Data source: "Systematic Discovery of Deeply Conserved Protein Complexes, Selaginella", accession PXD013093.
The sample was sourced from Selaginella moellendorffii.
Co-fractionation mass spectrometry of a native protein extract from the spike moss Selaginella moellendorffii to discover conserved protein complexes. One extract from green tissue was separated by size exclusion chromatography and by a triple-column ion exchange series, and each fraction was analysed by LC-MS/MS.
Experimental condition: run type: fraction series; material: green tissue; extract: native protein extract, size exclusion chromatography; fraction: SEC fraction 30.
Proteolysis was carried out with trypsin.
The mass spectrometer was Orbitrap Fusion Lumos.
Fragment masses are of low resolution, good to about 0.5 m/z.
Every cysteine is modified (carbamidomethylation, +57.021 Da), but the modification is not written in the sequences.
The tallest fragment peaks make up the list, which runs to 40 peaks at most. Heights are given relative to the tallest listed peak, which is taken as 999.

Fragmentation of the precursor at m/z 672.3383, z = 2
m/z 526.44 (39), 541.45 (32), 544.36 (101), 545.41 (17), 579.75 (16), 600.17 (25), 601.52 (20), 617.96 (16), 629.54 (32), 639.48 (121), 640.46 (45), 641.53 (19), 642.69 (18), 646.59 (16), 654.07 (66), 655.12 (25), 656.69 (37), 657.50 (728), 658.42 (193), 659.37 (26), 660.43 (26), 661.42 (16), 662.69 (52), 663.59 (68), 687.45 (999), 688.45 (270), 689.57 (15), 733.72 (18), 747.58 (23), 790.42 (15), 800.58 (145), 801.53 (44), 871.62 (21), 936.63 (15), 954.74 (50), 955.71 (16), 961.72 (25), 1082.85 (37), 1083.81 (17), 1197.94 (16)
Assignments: y6 at 687.45; y7 at 800.58; y8 at 871.62; b5 at 544.36; b6 at 657.50; b9 at 954.74; b10 at 1082.85; b5-H2O at 526.44; b6-H2O at 639.48; b9-H2O at 936.63; a6 at 629.54; parent-H2O++ at 663.59; b5 M+1 at 545.41; b6-H2O M+1 at 640.46; b6 M+1 at 658.42; y6 M+1 at 688.45; y7 M+1 at 801.53; b9 M+1 at 955.71
Shortlist:
1. EITEALPSLQDQ (confidence 99%)
Modified residues: none
Formula: C57H94N14O23
Bond coverage: 5 of 11
Protein: DJ-1/PfpI domain-containing protein (SELMODRAFT_271053, D8RSI9)
Location: 205-216
Precursor neutral mass: 1342.662 Da
Order not shown by the fragments: E1-E4, P7-L9, D11-Q12